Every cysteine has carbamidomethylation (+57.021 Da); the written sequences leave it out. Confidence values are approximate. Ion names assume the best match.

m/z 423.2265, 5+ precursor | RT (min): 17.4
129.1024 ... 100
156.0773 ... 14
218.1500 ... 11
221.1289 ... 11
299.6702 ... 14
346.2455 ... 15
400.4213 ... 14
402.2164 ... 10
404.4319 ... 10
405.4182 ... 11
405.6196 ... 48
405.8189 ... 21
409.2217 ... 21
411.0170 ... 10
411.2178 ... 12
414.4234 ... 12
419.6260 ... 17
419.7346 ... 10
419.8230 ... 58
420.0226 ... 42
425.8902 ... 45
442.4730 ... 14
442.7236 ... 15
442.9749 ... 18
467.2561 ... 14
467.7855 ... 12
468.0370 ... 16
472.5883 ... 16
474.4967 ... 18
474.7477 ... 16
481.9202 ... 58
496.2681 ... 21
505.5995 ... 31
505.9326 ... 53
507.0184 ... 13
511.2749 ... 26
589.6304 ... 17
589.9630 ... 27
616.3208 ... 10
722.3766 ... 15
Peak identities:
218.1500: y2
299.6702: y5²⁺
346.2455: y3
419.6260: parent-H2O⁵⁺
419.8230: parent-NH3⁵⁺
420.0226: parent-NH3⁵⁺ M+1
425.8902: b11³⁺
481.9202: b13³⁺
505.5995: b14³⁺
505.9326: b14³⁺ M+1
511.2749: y10-H2O²⁺
589.6304: b16³⁺
589.9630: b16³⁺ M+1
722.3766: b13²⁺
Ranked matches: {"DRSAYRRAPTTPAAHDKKA": 0.90}
Modifications: none; Molecular formula: C89H146N32O28; Cleavages seen: 5 of 18; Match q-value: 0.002; Precursor neutral mass: 2111.096 Da; Order not shown by the fragments: D1-T11, P12-A13, H15-D16, K18-A19

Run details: Sample species: Trichoplusia ni. Experimental condition: strain: High Five cells; material: purified recombinant human UBR4/KCMF1/CALM1 complex with copurified insect proteins; extract: HisTrap affinity and size-exclusion purification. Cleaved with Asp-N. Fragmentation by HCD; spectra measured on Orbitrap Exploris 480.